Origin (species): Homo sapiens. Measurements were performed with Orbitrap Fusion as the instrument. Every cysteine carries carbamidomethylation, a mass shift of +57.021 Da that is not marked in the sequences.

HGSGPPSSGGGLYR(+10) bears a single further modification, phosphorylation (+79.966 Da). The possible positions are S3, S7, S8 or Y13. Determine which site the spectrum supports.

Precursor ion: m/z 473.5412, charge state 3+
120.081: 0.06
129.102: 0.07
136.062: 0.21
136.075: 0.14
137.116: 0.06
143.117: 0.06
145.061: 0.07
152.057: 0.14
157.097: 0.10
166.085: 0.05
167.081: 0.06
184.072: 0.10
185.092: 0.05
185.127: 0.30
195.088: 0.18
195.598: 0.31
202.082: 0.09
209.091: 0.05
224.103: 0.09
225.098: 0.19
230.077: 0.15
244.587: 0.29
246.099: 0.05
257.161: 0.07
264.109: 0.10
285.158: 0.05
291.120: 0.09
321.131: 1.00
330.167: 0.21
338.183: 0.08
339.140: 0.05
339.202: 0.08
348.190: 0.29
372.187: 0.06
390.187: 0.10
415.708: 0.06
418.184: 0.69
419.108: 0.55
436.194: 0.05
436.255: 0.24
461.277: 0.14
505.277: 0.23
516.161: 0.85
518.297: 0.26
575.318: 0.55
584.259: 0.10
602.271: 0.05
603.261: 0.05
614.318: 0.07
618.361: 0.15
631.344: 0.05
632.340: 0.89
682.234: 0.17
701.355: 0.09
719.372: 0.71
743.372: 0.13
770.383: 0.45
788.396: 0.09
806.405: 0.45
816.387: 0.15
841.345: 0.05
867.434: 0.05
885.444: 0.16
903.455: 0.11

S3 accounts for b4 at 419.108, b5 at 516.161 and y8 at 806.405, which S7 cannot do. The modification must be on S3, not on S8, to fit b4 at 419.108, b5 at 516.161 and y7 at 719.372. S3, not Y13, is consistent with b5 at 516.161, y6 at 632.340 and y7 at 719.372. The site is S3, that is, HGS(ph)GPPSSGGGLYR(+10).

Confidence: 98%
Explained peaks:
imm. Y 136.075
internal SG 145.061
internal PS-CO 157.097
y2-NH3²⁺ 166.085
internal PS-H2O 167.081
internal SGG-H2O 184.072
internal PS 185.092
y1 185.127
b2 195.088
internal SGG 202.082
b3-H3PO4 264.109
internal GGGL 285.158
b4-H3PO4 321.131
y2 348.190
b5-H3PO4 418.184
b4 419.108
y3 461.277
b5 516.161
y4 518.297
y5 575.318
b7-H3PO4 602.271
y6 632.340
b7-H2O 682.234
y7-H2O 701.355
y7 719.372
y8-H2O 788.396
y8 806.405
y9-H2O 885.444
y9 903.455